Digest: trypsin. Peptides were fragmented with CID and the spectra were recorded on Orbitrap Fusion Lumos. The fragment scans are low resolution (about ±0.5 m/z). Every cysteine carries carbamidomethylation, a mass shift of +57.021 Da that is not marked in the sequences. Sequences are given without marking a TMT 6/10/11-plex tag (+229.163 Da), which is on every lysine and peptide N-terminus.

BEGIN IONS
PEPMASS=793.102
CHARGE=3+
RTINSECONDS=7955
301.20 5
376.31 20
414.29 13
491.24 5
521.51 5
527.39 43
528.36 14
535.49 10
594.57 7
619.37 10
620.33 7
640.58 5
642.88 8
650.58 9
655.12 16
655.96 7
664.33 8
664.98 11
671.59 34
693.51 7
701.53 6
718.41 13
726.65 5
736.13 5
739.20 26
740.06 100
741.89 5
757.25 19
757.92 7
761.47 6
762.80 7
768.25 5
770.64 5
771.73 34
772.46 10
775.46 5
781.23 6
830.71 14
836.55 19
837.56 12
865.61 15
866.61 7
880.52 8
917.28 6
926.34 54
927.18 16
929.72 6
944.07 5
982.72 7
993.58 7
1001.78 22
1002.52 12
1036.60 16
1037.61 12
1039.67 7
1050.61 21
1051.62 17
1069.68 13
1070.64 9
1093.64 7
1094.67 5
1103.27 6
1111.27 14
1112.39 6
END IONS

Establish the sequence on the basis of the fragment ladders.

For the precursor at m/z 793.102 in charge state 3+, the neutral mass is 2376.284 Da.

y ladder, starting at 19.018 for water plus a proton, read from the C-terminus:
y1 376.31: +357.29 = K(+229.16)
y2 491.24: +114.93 = D
y3 619.37: +128.13 = Q
y4 718.41: +99.04 = V
y5 865.61: +147.20 = F
y6 993.58: +127.97 = Q
y7 1050.61: +57.03 = G
Remainder from the last y ion to MH+: 1326.68 = a gap of unknown composition

The b ladder begins at 1.007 (a proton) and is read from the N-terminus:
b1 301.20: +300.19 = A with the terminal +229.16
b2 414.29: +113.09 = L/I
b3 527.39: +113.10 = L/I
b ion 836.55: +309.16 = a gap of unknown composition
b ion 1036.60: +200.05 = possibly A + E, or L/I + S, or T + V (order not shown)
b ion 1093.64: +57.04 = G

Given the precursor mass, the b ion at 1093.64 and the y ion at 1050.61 break bonds that are 234.05 apart: possibly A + Y, or F + S, or H + P, or M(+15.99) + S (order not shown)

From these steps alone: ALL<gap 309.16><gap 200.05>G<gap 234.05>GQFVQDK. I and L are not distinguished.

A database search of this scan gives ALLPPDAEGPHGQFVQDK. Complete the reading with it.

309.16 Da is PPD, whose residues add up to 309.132.
200.05 Da is AE, whose residues add up to 200.080.
234.05 Da is PH, whose residues add up to 234.112.
Whole peptide: calculated 2376.284 Da, measured 2376.284.

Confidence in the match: very high
Explained peaks: [(301.20, "b1"), (376.31, "y1"), (414.29, "b2"), (491.24, "y2"), (527.39, "b3"), (528.36, "b3 isotope"), (619.37, "y3"), (642.88, "y9^2"), (664.33, "b11^2"), (671.59, "y10^2"), (718.41, "y4"), (736.13, "y11^2"), (757.25, "b13^2"), (771.73, "y12^2"), (830.71, "b14^2"), (836.55, "b6"), (837.56, "b6 isotope"), (865.61, "y5"), (866.61, "y5 isotope"), (926.34, "y15^2"), (944.07, "b16^2"), (982.72, "y16^2"), (993.58, "y6"), (1001.78, "b17^2"), (1036.60, "b8"), (1037.61, "b8 isotope"), (1050.61, "y7"), (1051.62, "y7 isotope"), (1093.64, "b9"), (1094.67, "b9 isotope")]